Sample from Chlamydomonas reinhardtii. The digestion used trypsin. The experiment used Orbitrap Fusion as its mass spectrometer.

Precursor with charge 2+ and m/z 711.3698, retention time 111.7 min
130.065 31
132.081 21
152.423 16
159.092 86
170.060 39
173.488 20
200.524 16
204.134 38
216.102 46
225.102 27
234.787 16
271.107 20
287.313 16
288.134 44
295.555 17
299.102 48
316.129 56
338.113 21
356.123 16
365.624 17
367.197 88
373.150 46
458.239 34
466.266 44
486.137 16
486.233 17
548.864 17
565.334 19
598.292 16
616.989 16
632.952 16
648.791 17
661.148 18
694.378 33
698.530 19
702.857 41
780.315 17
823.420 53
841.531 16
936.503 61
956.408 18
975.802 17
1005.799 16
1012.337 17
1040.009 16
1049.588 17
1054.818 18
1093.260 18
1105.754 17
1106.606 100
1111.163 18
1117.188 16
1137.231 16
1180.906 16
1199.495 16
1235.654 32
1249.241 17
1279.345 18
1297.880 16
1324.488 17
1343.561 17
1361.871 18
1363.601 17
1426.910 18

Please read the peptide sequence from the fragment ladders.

At charge 2+, a precursor m/z of 711.3698 gives a neutral mass of 1420.725 Da.

y series | from C-terminus | start H2O + H+ (19.018):
y2 204.134: +185.116 = a gap that may be G + K (this step gives no order)
y3 367.197: +163.063 = Y
y4 466.266: +99.069 = V
y5 565.334: +99.068 = V
y6 694.378: +129.044 = E
y7 823.420: +129.042 = E
y8 936.503: +113.083 = L/I
y9 1049.588: +113.085 = L/I
y10 1106.606: +57.018 = G
y11 1235.654: +129.048 = E
Between the last y ion and the whole peptide (MH+): 186.08 = W

The b-ion series, read from the N-terminus, with a start of 1.007 (one proton):
b2 316.129: +315.122 = a gap that may be E + W (this step gives no order)
b3 373.150: +57.021 = G
b4 486.233: +113.083 = L/I

Combined: WEGLLEEVVY[gap 185.116]. These steps give only the mass of each gap. Any L could be I.

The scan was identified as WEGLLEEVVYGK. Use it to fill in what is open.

GK accounts for the 185.116 gap (calc. 185.116).
Whole peptide: calculated 1420.724 Da, measured 1420.725.

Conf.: near certain
Ion assignments:
mz,ion
204.134,y2
367.197,y3
466.266,y4
565.334,y5
694.378,y6
823.420,y7
936.503,y8
1049.588,y9
1106.606,y10
1235.654,y11
316.129,b2
373.150,b3
486.233,b4
288.134,a2
458.239,a4
702.857,parent-NH3++
159.092,imm(W)